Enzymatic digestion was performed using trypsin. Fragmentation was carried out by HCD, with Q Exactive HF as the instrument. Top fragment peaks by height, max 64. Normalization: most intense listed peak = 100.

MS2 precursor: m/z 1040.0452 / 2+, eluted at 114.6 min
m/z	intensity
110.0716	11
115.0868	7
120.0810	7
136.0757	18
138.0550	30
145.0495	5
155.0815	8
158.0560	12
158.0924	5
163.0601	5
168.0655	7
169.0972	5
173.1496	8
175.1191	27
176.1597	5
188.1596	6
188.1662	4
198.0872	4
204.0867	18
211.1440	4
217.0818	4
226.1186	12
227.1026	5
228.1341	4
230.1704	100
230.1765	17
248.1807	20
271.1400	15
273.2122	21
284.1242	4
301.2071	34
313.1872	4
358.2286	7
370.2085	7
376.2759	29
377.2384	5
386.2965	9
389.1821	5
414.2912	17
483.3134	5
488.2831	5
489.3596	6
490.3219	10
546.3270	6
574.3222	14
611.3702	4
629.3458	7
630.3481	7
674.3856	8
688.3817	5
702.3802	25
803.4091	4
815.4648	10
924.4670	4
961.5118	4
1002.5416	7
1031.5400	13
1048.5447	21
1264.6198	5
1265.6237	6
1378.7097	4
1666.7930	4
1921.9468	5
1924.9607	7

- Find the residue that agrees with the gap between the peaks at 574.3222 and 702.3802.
  The spacing comes out at 128.0580. That corresponds to glutamine (Q), residue mass 128.0586.

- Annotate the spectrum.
  230.1704 whole tag, 301.2071 b1, 175.1191 y1, 702.3802 b4, 273.2122 a1, 1048.5447 y9, 414.2912 b2, 574.3222 b3, 1031.5400 b7, 815.4648 b5, 386.2965 a2, 674.3856 a4, 1265.6237 y11 isotope, 546.3270 a3, 1264.6198 y11, 158.0924 y1-NH3, 488.2831 y4, 313.1872 int(LQA), 961.5118 y8

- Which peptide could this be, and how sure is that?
  [TMT6plex]-ALC[Carbamidomethyl]QITDSTMLQAIER
ID confidence: 99%

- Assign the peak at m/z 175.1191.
  That peak, m/z 175.1191, is y1: the last residue (R), charge 1+.

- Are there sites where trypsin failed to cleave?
  Zero missed sites.